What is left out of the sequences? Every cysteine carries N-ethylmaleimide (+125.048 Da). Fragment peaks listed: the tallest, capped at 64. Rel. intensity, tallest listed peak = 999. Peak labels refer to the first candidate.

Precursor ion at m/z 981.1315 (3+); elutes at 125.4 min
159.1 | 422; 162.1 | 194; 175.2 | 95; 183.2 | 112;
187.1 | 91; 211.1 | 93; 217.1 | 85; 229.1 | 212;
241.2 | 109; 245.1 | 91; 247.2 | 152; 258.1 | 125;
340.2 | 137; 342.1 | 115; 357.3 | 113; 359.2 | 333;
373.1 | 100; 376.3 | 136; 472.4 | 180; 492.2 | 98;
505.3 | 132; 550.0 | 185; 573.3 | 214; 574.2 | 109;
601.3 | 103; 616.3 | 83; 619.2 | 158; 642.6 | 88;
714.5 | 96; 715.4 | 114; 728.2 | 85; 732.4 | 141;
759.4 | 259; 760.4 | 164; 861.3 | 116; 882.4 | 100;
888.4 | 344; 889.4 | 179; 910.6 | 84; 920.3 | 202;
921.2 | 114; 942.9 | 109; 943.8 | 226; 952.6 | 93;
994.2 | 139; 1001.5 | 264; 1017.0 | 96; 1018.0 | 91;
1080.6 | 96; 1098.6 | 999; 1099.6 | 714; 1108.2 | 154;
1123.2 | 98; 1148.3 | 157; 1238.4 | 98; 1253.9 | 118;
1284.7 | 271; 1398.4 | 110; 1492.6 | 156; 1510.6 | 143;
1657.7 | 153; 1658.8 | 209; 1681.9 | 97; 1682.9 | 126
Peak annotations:
| m/z | ion |
|---|---|
| 159.1 | immonium W |
| 162.1 | a1 |
| 175.2 | y1 |
| 229.1 | b2-H2O |
| 245.1 | y2-NH3 |
| 247.2 | b2 |
| 342.1 | y3-NH3 |
| 359.2 | y3 |
| 376.3 | b3 |
| 505.3 | b4 |
| 550.0 | y9++ |
| 573.3 | y5 |
| 601.3 | b5-H2O |
| 619.2 | b5 |
| 732.4 | b6 |
| 759.4 | y6 |
| 760.4 | y6 13C |
| 861.3 | b7 |
| 888.4 | y7 |
| 889.4 | y7 13C |
| 1001.5 | y8 |
| 1080.6 | y9-H2O |
| 1098.6 | y9 |
| 1099.6 | y9 13C |
| 1284.7 | y10 |
| 1492.6 | b12-H2O |
| 1510.6 | b12 |
| 1657.7 | b13 |
| 1681.9 | y13 |
Likeliest peptide: (+42.01)-FGEENIEVYHSYFWPLEWTIPSR
Reliability: good, 85%
PTMs: acetylation on the N-terminus
Molecular formula: C141H189N31O39
Calculated monoisotopic mass: 2940.3759 Da
Precursor error: -1.1 ppm
Protein match: Thioredoxin reductase 1, cytoplasmic (TXNRD1, Q16881)
Neutral mass: 2940.373 Da
Order not fixed by the main ion series: F1-G2, V8-H10, S11-Y12, T19-I20, P21-S22

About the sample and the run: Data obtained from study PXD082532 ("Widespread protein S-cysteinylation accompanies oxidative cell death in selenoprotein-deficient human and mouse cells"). Species listed for the study: Homo sapiens and Mus musculus. In situ TCA precipitation, lysis with NEM thiol blocking, acetone re-precipitation, in-gel trypsin digestion; C18 nanoLC 130-min gradient, Orbitrap Fusion Lumos with FAIMS (-40/-55/-70 V), DDA with HCD and ion-trap MS2. Digestion protease: trypsin. Which instrument and fragmentation? Orbitrap Fusion Lumos and HCD. Fragments were measured at unit resolution, so match them within 0.5 m/z.